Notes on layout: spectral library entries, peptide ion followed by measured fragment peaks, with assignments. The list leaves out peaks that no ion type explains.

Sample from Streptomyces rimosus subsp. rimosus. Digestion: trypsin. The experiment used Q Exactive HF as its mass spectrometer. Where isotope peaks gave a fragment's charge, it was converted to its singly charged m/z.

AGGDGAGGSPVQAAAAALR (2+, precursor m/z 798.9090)
158.092 <0.07> = a3
175.120 <0.37> = y1
186.088 <0.09> = b3
301.115 <0.08> = b4
358.138 <0.13> = b5
501.316 <0.07> = y5
572.354 <0.09> = y6
612.233 <0.09> = b9-H2O
643.391 <0.17> = y7
771.449 <0.16> = y8
967.572 <1.00> = y10
1054.601 <0.14> = y11
1111.617 <0.26> = y12
1168.645 <0.68> = y13
1239.693 <0.07> = y14
Match confidence: 0.99

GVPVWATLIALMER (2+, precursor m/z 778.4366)
129.103 <0.12> = a2
159.092 <0.22> = imm W
169.134 <0.63> = internal VP-CO
175.120 <0.15> = y1
197.129 <0.41> = internal VP
254.151 <0.14> = b3
383.208 <0.17> = internal PVW
435.203 <0.06> = y3
454.247 <0.15> = internal PVWA
548.287 <0.09> = y4
555.297 <0.05> = internal PVWAT
619.325 <0.24> = y5
732.409 <0.33> = y6
845.494 <0.23> = y7
946.542 <0.53> = y8
999.570 <0.04> = y9-H2O
1017.579 <0.62> = y9
1185.653 <0.05> = y10-H2O
1203.659 <1.00> = y10
1302.730 <0.13> = y11
1399.783 <0.11> = y12
Match confidence: 0.99

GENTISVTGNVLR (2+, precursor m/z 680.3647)
159.077 <0.06> = a2
175.119 <0.11> = y1
183.114 <0.04> = internal IS-H2O
187.072 <0.10> = b2
198.088 <0.08> = internal NT-H2O
201.124 <0.04> = internal IS
216.098 <0.08> = internal NT
301.115 <0.04> = b3
384.152 <0.19> = b4-H2O
402.162 <0.12> = b4
497.236 <0.04> = b5-H2O
558.339 <0.11> = y5
659.385 <0.26> = y6
758.453 <0.17> = y7
845.485 <1.00> = y8
958.570 <0.21> = y9
Match confidence: 0.99

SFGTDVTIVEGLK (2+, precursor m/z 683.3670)
102.056 <0.04> = imm E
120.081 <0.28> = imm F
129.103 <0.08> = y1-H2O
130.087 <0.03> = y1-NH3
143.118 <0.03> = internal GL-CO
147.113 <0.08> = y1
159.077 <0.05> = internal GT
171.113 <0.03> = internal GL
197.129 <0.03> = internal TI-H2O
201.123 <0.03> = internal VT
207.113 <1.00> = a2
215.139 <0.03> = internal TI
235.108 <0.25> = b2
286.139 <0.04> = internal VEG
292.130 <0.09> = b3
317.219 <0.12> = y3
428.254 <0.03> = y4-H2O
446.262 <0.13> = y4
545.331 <0.15> = y5
658.416 <0.09> = y6
759.464 <0.28> = y7
858.534 <0.13> = y8
973.560 <0.15> = y9
1074.607 <0.06> = y10
1113.620 <0.10> = y11-H2O
1131.627 <0.34> = y11
Match confidence: 0.99

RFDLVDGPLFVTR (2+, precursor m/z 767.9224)
120.081 <0.03> = imm F
175.120 <0.05> = y1
419.205 <0.06> = b3
729.360 <0.02> = b6-NH3
746.386 <0.15> = b6
789.464 <0.19> = y7
803.407 <0.02> = b7
904.492 <0.02> = y8
1013.544 <0.02> = b9
1116.645 <0.05> = y10
1160.612 <0.02> = b10
1231.673 <0.02> = y11
1378.745 <0.02> = y12
1534.843 <1.00> = prec
Match confidence: 0.99